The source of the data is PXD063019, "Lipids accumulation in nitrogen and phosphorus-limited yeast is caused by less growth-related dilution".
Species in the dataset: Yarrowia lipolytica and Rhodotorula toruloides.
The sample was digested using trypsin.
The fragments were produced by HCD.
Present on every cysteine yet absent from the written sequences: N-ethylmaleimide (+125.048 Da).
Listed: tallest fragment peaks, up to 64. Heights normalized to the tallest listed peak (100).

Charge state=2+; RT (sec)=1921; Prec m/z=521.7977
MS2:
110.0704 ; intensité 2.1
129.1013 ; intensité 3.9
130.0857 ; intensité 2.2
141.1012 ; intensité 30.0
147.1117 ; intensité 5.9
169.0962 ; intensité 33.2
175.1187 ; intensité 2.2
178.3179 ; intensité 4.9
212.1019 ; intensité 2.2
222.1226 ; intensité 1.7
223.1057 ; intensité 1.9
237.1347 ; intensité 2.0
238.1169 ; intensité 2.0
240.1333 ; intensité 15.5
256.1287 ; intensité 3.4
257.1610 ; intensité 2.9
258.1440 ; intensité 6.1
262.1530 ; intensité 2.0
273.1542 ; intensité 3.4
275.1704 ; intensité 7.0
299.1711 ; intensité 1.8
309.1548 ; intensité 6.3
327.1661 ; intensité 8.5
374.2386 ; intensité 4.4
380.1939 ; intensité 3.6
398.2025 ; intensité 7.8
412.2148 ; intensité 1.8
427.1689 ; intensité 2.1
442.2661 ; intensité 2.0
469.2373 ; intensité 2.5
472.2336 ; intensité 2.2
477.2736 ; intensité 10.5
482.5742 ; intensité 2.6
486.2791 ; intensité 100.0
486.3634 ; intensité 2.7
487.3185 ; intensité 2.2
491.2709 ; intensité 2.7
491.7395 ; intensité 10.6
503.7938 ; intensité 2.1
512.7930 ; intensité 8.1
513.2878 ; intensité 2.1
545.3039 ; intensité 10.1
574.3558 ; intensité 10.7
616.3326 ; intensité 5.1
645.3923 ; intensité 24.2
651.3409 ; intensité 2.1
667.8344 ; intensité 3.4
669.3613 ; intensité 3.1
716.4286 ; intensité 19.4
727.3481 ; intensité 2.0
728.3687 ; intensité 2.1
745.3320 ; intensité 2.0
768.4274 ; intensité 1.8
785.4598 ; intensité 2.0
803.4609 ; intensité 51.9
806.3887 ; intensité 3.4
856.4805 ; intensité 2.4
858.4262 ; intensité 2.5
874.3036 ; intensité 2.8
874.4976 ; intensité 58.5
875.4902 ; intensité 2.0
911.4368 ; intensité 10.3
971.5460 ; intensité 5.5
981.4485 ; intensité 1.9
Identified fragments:
- 147.1117: y1+
- 275.1704: y2+
- 374.2386: y3+
- 487.3185: y4+
- 574.3558: y5+
- 645.3923: y6+
- 716.4286: y7+
- 803.4609: y8+
- 874.4976: y9+
- 971.5460: y10+
- 486.2791: y10++
- 169.0962: b2+
- 240.1333: b3+
- 327.1661: b4+
- 398.2025: b5+
- 469.2373: b6+
- 669.3613: b8+
- 768.4274: b9+
- 129.1013: y1-H2O+
- 130.0857: y1-NH3+
- 257.1610: y2-H2O+
- 258.1440: y2-NH3+
- 856.4805: y9-H2O+
- 477.2736: y10-H2O++
- 222.1226: b3-H2O+
- 309.1548: b4-H2O+
- 380.1939: b5-H2O+
- 651.3409: b8-H2O+
- 141.1012: a2+
- 299.1711: a4+
- 512.7930: p-H2O++
- 513.2878: p-NH3++
- 238.1169: internal-PAS-H2O
- 256.1287: internal-PAS
Candidates, best first:
- APASAASLVQK, 99%
Modifications: none
Molecular formula: C45H79N13O15
Theoretical neutral mass: 1041.5819 Da
Matched intensity: 82%
Bonds covered: 10 of 10
Protein match: MATH domain-containing protein (FGENESH: predicted gene_5.95, A0A0K3CAA5)
Location: 445-455
Species: Rhodotorula toruloides
Observed mass: 1041.581 Da